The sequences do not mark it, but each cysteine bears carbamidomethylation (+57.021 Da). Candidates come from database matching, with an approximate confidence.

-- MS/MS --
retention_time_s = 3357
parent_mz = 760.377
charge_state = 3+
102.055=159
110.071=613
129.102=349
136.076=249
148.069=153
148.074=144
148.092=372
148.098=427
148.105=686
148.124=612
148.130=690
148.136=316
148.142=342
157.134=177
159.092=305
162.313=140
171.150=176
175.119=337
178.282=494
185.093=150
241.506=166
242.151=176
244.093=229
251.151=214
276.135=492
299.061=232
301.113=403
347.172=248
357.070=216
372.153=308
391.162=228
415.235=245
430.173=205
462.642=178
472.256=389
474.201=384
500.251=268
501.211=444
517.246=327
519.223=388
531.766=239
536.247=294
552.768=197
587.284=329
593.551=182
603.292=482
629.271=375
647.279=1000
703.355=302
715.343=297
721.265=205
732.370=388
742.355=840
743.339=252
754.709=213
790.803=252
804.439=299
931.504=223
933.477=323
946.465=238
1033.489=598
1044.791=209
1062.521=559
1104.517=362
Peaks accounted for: 175.119 y1+ +R, 703.355 y5+, 946.465 y7+ +WG, 1033.489 y8+ +S, 517.246 y8++, 1104.517 y9+ +A, 552.768 y9++, 804.439 b7+, 933.477 b8+ +E, 1062.521 b9+ +E, 531.766 b9++, 742.355 y6-H2O+, 743.339 y6-NH3+, 754.709 prec-NH3+++, 430.173 HEY internal, 102.055 imm(E), 110.071 imm(H), 136.076 imm(Y), 159.092 imm(W)
Ranking:
* YRLVGSQEELASWGHEYVR (0.90)
PTMs: none
Intensity explained: 31%
Backbone bonds with an ion: 8 of 18
From protein: 26S proteasome non-ATPase regulatory subunit 2 (PSMD2, Q13200)
Location: 142-160
Species: Homo sapiens
Order not fixed by the main ion series: Y1-Q7, W13-G14, H15-V18

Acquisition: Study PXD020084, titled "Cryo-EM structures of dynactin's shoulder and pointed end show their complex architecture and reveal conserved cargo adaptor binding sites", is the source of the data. Material from Homo sapiens was analysed. Conditions of this sample: run type: fraction series; material: purified dynactin complex from brain; treatment: BS3 crosslinking; dose: 1.5 mM BS3; time: 2 hours crosslinking at 4 °C; extract: strong cation exchange crosslink enrichment; fraction: SCX fractions 22-23. Enzyme used for proteolysis: trypsin. Measurements were performed with Orbitrap Fusion Lumos as the instrument.